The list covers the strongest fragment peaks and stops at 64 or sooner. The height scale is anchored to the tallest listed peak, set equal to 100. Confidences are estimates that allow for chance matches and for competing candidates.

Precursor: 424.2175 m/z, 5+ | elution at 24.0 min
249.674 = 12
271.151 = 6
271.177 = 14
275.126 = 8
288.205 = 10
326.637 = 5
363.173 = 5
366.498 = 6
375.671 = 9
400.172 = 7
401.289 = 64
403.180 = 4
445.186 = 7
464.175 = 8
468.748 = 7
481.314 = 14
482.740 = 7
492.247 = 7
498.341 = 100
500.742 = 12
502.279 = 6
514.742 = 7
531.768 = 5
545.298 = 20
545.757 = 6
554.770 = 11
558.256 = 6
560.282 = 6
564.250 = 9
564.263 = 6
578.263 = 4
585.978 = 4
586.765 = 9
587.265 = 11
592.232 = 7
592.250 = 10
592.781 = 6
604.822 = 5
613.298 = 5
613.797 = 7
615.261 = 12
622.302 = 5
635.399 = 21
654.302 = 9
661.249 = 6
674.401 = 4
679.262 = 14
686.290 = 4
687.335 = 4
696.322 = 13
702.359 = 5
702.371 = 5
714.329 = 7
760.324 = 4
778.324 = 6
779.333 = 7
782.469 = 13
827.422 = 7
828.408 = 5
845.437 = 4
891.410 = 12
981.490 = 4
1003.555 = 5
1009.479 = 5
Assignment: (+42.01)-M(+15.99)HHQSVLHSGYFHPLLR, 98%
Elemental formula: C96H141N29O24S
Monoisotopic mass: 2116.0425 Da
Bond coverage: 13 of 16
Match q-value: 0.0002
Measured neutral mass: 2116.051 Da
Order not fixed by the main ion series: M1-H3, L16-R17
Peak identities:
249.674 = 12 y4++
271.151 = 6 n/a
271.177 = 14 y2-NH3+
275.126 = 8 int HH
288.205 = 10 y2+
326.637 = 5 n/a
363.173 = 5 n/a
366.498 = 6 n/a
375.671 = 9 n/a
400.172 = 7 b3-CH4SO+
401.289 = 64 y3+
403.180 = 4 n/a
445.186 = 7 int HSGY
464.175 = 8 b3+
468.748 = 7 n/a
481.314 = 14 y4-NH3+
482.740 = 7 n/a
492.247 = 7 n/a
498.341 = 100 y4+
500.742 = 12 n/a
502.279 = 6 n/a
514.742 = 7 b8++
531.768 = 5 n/a
545.298 = 20 y9++
545.757 = 6 n/a
554.770 = 11 n/a
558.256 = 6 b9++
560.282 = 6 n/a
564.250 = 9 n/a
564.263 = 6 n/a
578.263 = 4 b10-NH3++
585.978 = 4 n/a
586.765 = 9 b10++
587.265 = 11 b10++ M+1
592.232 = 7 b4+
592.250 = 10 n/a
592.781 = 6 n/a
604.822 = 5 y10-H2O++
613.298 = 5 n/a
613.797 = 7 n/a
615.261 = 12 b5-CH4SO+
622.302 = 5 n/a
635.399 = 21 y5+
654.302 = 9 n/a
661.249 = 6 b5-H2O+
674.401 = 4 n/a
679.262 = 14 b5+
686.290 = 4 n/a
687.335 = 4 n/a
696.322 = 13 n/a
702.359 = 5 n/a
702.371 = 5 n/a
714.329 = 7 b6-CH4SO+
760.324 = 4 b6-H2O+
778.324 = 6 b6+
779.333 = 7 n/a
782.469 = 13 y6+
827.422 = 7 b7-CH4SO+
828.408 = 5 n/a
845.437 = 4 n/a
891.410 = 12 b7+
981.490 = 4 n/a
1003.555 = 5 n/a
1009.479 = 5 n/a

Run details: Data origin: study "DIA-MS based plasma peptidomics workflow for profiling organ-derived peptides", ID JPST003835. The sample was prepared from Mus musculus. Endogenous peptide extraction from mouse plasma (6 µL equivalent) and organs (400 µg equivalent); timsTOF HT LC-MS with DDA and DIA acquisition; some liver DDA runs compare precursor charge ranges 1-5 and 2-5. Digestion enzyme: none used. Data acquired on timsTOF HT.